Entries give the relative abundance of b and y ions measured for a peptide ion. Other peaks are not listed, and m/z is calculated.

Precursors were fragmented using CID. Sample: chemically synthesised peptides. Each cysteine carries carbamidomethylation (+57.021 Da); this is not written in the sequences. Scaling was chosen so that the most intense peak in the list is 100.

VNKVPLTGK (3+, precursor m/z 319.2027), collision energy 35
147.113[2%] "y1"
153.095[1%] "y3++"
204.134[3%] "y2"
214.119[7%] "b2"
221.145[7%] "b4++"
258.163[46%] "y5++"
269.671[6%] "b5++"
305.182[38%] "y3"
307.697[31%] "y6++"
326.213[6%] "b6++"
342.214[7%] "b3"
371.745[32%] "y7++"
376.737[3%] "b7++"
405.248[2%] "b8++"
418.266[9%] "y4"
428.766[100%] "y8++"
441.282[14%] "b4"
515.319[26%] "y5"
538.335[3%] "b5"
614.387[3%] "y6"

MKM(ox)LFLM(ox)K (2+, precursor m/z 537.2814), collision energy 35
260.143[29%] "b2"
294.148[10%] "y2"
390.711[2%] "b6++"
407.178[35%] "b3"
464.229[6%] "b7++"
471.761[27%] "y7++"
520.262[27%] "b4"
554.301[25%] "y4"
667.331[48%] "b5"
780.415[13%] "b6"
814.420[100%] "y6"
927.450[17%] "b7"
942.515[7%] "y7"

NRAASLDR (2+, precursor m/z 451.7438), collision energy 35
175.119[58%] "y1"
207.116[2%] "b4++"
271.151[9%] "b2"
290.146[3%] "y2"
307.174[1%] "b6++"
316.672[11%] "y6++"
342.188[3%] "b3"
364.688[2%] "b7++"
394.722[4%] "y7++"
403.230[6%] "y3"
413.226[11%] "b4"
490.262[7%] "y4"
500.258[3%] "b5"
561.299[12%] "y5"
613.342[13%] "b6"
632.336[31%] "y6"
728.369[100%] "b7"

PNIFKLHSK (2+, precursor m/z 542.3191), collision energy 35
212.103[67%] "b2"
234.145[20%] "y2"
325.187[40%] "b3"
371.204[20%] "y3"
425.750[6%] "b7++"
436.771[4%] "y7++"
469.266[14%] "b8++"
472.255[14%] "b4"
484.288[40%] "y4"
493.793[47%] "y8++"
600.350[12%] "b5"
612.383[30%] "y5"
713.434[16%] "b6"
759.451[100%] "y6"
850.493[36%] "b7"
872.535[56%] "y7"
937.525[16%] "b8"
986.578[12%] "y8"

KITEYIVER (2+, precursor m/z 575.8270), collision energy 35
175.119[2%] "y1"
242.186[7%] "b2"
304.162[3%] "y2"
343.234[2%] "b3"
403.230[8%] "y3"
404.714[1%] "y6++"
455.237[2%] "y7++"
472.277[4%] "b4"
516.314[14%] "y4"
635.340[3%] "b5"
679.377[27%] "y5"
748.424[4%] "b6"
808.420[15%] "y6"
847.492[3%] "b7"
909.468[100%] "y7"
976.535[5%] "b8"
1022.552[44%] "y8"

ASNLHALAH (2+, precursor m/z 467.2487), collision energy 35
156.077[48%] "y1"
159.076[2%] "b2"
227.114[19%] "y2"
273.119[23%] "b3"
274.651[8%] "y5++"
331.193[5%] "y6++"
340.198[18%] "y3"
386.203[13%] "b4"
388.214[65%] "y7++"
389.714[2%] "b8++"
411.235[46%] "y4"
431.730[45%] "y8++"
523.262[24%] "b5"
548.294[100%] "y5"
594.299[15%] "b6"
661.378[23%] "y6"
707.383[23%] "b7"
775.421[13%] "y7"
778.421[70%] "b8"

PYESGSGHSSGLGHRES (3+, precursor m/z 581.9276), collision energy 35
261.123[11%] "b2"
293.141[1%] "y5++"
390.166[7%] "b3"
391.194[4%] "y3"
408.170[5%] "b8++"
451.686[6%] "b9++"
465.225[4%] "y9++"
477.198[4%] "b4"
495.202[2%] "b10++"
523.712[4%] "b11++"
528.253[4%] "y4"
534.219[7%] "b5"
562.266[4%] "y11++"
585.274[2%] "y5"
605.782[4%] "y12++"
634.292[14%] "y13++"
678.273[48%] "b7"
698.358[3%] "y6"
742.330[100%] "y15++"
755.379[7%] "y7"
815.332[8%] "b8"
819.866[11%] "b16++"
823.861[49%] "y16++"
842.411[6%] "y8"
929.444[6%] "y9"

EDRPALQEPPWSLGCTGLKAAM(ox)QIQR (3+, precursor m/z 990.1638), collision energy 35
401.178[7%] "b3"
481.266[4%] "y8++"
544.320[11%] "y4"
566.319[7%] "y10++"
567.283[4%] "b10++"
616.843[4%] "y11++"
660.323[7%] "b11++"
682.352[4%] "b6"
691.356[11%] "y5"
696.858[7%] "y12++"
703.839[7%] "b12++"
725.369[15%] "y13++"
760.381[11%] "b13++"
762.393[19%] "y6"
781.911[7%] "y14++"
788.891[7%] "b14++"
810.410[26%] "b7"
825.427[11%] "y15++"
833.430[48%] "y7"
868.907[7%] "b15++"
918.466[15%] "y16++"
919.431[11%] "b16++"
939.453[100%] "b8"
947.941[78%] "b17++"
961.525[33%] "y8"
966.993[11%] "y17++"
1004.483[7%] "b18++"
1015.519[59%] "y18++"
1036.506[7%] "b9"
1068.531[15%] "b19++"
1074.609[7%] "y9"
1080.040[7%] "y19++"
1104.049[11%] "b20++"
1131.630[15%] "y10"
1133.559[7%] "b10"
1139.568[11%] "b21++"
1200.612[7%] "y21++"
1232.678[11%] "y11"
1277.115[11%] "b23++"
1284.657[22%] "y23++"
1319.638[15%] "b11"
1333.657[7%] "b24++"
1392.709[7%] "y12"
1397.686[11%] "b25++"
1406.670[4%] "b12"
1449.730[11%] "y13"
1519.754[7%] "b13"

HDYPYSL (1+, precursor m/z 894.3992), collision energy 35
253.093[4%] "b2"
382.197[3%] "y3"
416.156[65%] "b3"
479.250[39%] "y4"
513.209[4%] "b4"
642.313[100%] "y5"
676.273[24%] "b5"
757.340[2%] "y6"
763.305[27%] "b6"

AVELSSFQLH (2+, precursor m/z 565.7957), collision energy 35
171.113[11%] "b2"
269.161[8%] "y2"
300.155[28%] "b3"
316.164[4%] "y5++"
359.680[4%] "y6++"
397.219[18%] "y3"
413.239[33%] "b4"
416.222[6%] "y7++"
480.743[45%] "y8++"
500.271[53%] "b5"
530.277[14%] "y9++"
544.288[51%] "y4"
587.304[8%] "b6"
631.320[56%] "y5"
718.352[100%] "y6"
734.372[9%] "b7"
831.436[46%] "y7"
862.430[6%] "b8"
960.479[50%] "y8"
975.515[7%] "b9"